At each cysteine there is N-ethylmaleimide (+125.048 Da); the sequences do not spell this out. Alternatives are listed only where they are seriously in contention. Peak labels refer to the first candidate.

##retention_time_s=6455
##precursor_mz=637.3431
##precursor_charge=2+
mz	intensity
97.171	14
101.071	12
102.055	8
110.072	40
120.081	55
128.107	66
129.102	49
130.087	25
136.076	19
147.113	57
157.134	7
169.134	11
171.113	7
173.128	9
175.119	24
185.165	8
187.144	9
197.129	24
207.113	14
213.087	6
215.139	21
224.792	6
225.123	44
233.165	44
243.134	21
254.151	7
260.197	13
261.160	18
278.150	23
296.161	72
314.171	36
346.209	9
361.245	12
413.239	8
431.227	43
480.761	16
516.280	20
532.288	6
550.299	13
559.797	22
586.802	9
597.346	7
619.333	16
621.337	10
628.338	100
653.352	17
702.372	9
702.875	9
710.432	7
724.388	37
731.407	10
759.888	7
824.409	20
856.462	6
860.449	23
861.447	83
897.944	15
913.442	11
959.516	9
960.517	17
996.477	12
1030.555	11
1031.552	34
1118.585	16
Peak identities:
  102.055 imm(E)
  110.072 imm(H)
  128.107 a1
  129.102 y1-H2O
  130.087 y1-NH3
  136.076 imm(Y)
  147.113 y1
  171.113 internal AV
  215.139 a2
  225.123 b2-H2O
  243.134 b2
  260.197 y2
  296.161 b3-H2O
  314.171 b3
  361.245 y3
  413.239 b4
  431.227 y7 2+
  480.761 y8 2+
  516.280 y9 2+
  532.288 b5-H2O
  550.299 b5
  559.797 y10 2+
  621.337 b6
  628.338 p-H2O 2+
  653.352 y5
  724.388 y6
  861.447 y7
  913.442 b8
  960.517 y8
  996.477 b9-H2O
  1031.552 y9
  1118.585 y10
Putative peptide: (+42.01)-LSAVHAYETLK, high, 90%
Chemical formula: C58H92N14O18; Calculated mass: 1272.6714 Da; Intensity explained: 68%; Measured neutral mass: 1272.672 Da; Order not shown by the fragments: Y7-E8

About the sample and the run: The sample derives from Drosophila melanogaster. Sample conditions: strain: S2R+; material: cells; genotype: control knockdown (lacZ dsRNA). Digestion protease: trypsin. The peptide ions were fragmented by HCD; the mass spectrometer was Q Exactive Plus.